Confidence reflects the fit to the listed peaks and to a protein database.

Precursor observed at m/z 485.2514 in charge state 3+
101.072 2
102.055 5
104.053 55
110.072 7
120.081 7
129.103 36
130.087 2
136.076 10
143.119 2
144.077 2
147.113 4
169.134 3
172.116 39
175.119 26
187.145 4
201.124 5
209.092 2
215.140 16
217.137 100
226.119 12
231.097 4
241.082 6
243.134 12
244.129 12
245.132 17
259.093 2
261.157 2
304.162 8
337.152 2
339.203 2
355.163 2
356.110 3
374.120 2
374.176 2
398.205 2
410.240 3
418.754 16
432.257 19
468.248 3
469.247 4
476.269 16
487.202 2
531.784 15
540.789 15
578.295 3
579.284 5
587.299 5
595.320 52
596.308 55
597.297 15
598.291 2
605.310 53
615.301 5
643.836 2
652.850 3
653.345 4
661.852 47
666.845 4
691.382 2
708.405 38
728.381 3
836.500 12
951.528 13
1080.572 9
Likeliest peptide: MLEEDKLYKER, confident, 99%
Calculated mass: 1452.7283 Da
Error: +2.8 ppm
Intensity explained: 78%
Cleavages seen: 10 of 10
Protein's organism: Plasmodium falciparum
Precursor neutral mass: 1452.732 Da
Order taken from the database: none
Peaks accounted for:
101.072 2 ?
102.055 5 immonium E
104.053 55 immonium M
110.072 7 ?
120.081 7 ?
129.103 36 ?
130.087 2 ?
136.076 10 immonium Y
143.119 2 ?
144.077 2 ?
147.113 4 ?
169.134 3 ?
172.116 39 ?
175.119 26 y1
187.145 4 ?
201.124 5 ?
209.092 2 ?
215.140 16 LE-CO internal
217.137 100 a2
226.119 12 ?
231.097 4 EE-CO internal
241.082 6 EE-H2O internal
243.134 12 LE internal
244.129 12 DK internal
245.132 17 b2
259.093 2 EE internal
261.157 2 ?
304.162 8 y2
337.152 2 ?
339.203 2 ?
355.163 2 ?
356.110 3 EED-H2O internal
374.120 2 EED internal
374.176 2 b3
398.205 2 ?
410.240 3 y6-NH3++
418.754 16 y6++
432.257 19 y3
468.248 3 ?
469.247 4 ?
476.269 16 y7++
487.202 2 LEED internal
531.784 15 y8-H2O++
540.789 15 y8++
578.295 3 y4-NH3
579.284 5 ?
587.299 5 ?
595.320 52 y4
596.308 55 y9-H2O++
597.297 15 ?
598.291 2 ?
605.310 53 y9++
615.301 5 ?
643.836 2 ?
652.850 3 y10-H2O++
653.345 4 y10-NH3++
661.852 47 y10++
666.845 4 ?
691.382 2 y5-NH3
708.405 38 y5
728.381 3 ?
836.500 12 y6
951.528 13 y7
1080.572 9 y8

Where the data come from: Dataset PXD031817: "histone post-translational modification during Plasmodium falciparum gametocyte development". This one is from Plasmodium falciparum 3D7. Saponin-released gametocytes lysed in Triton buffer; histones acid-extracted (0.25 M HCl), TCA-precipitated, separated by SDS-PAGE, three gel slices digested with trypsin, chymotrypsin or elastase; NanoAcquity nanoLC coupled to Q Exactive Plus Orbitrap MS/MS. Digestion: trypsin. What were the spectra measured on? Q Exactive Plus.